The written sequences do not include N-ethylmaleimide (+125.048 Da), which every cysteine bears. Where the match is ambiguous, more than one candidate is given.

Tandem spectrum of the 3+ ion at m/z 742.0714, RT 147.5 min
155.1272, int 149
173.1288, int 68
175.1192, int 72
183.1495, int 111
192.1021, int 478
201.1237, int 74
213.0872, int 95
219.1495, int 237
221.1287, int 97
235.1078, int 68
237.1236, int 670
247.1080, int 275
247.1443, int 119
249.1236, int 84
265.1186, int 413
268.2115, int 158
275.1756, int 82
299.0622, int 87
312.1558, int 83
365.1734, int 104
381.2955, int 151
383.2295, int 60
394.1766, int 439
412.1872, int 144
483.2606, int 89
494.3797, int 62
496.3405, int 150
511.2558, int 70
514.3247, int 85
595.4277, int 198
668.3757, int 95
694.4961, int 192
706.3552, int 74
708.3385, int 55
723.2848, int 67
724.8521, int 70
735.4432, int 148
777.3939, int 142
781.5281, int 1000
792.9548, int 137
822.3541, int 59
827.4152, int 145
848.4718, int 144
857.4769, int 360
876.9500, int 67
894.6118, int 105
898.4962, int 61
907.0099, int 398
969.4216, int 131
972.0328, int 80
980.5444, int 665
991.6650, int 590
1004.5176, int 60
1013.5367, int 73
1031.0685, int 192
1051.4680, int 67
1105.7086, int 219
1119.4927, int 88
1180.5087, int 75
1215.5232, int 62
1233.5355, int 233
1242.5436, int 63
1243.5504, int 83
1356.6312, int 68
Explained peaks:
ion	m/z
y1+	155.1272
y2+	268.2115
y3+	381.2955
y4+	494.3797
y5+	595.4277
y6+	694.4961
y7+	781.5281
y8+	894.6118
y9+	991.6650
y9++	496.3405
y10+	1105.7086
y12++	735.4432
y13++	792.9548
y14++	857.4769
y15++	907.0099
y16++	980.5444
y17++	1031.0685
b2+	265.1186
b3+	412.1872
b4+	511.2558
b8+	1119.4927
b9+	1233.5355
y14-H2O++	848.4718
y15-NH3++	898.4962
y16-NH3++	972.0328
b2-H2O+	247.1080
b3-H2O+	394.1766
b9-H2O+	1215.5232
a2+	237.1236
a4+	483.2606
int LS-CO	173.1288
int LS	201.1237
int FV-CO	219.1495
int TF-CO	221.1287
int FV	247.1443
int TF	249.1236
int CK(+8.01)	365.1734
Potential peptides:
1) YTFVEDCK(+8.01)NPLSVTILIK(+8.01) (99%)
Modifications: a heavy SILAC label on K8 and a heavy SILAC label on K18
Chemical formula: C90[13C]12H162N18[15N]4O30S
Calculated mass: 2223.1832 Da
Share of listed intensity explained: 76%
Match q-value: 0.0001
Species: Drosophila melanogaster
Measured neutral mass: 2223.192 Da

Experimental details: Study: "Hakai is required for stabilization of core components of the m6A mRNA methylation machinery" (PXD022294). The biological material was derived from Drosophila melanogaster. Recorded for this sample: strain: S2R+; material: cells; silac mix: Hakai knockdown (heavy) vs lacZ control knockdown (light), forward. Protease used: trypsin. The spectra come from Q Exactive Plus, and fragmentation was by HCD.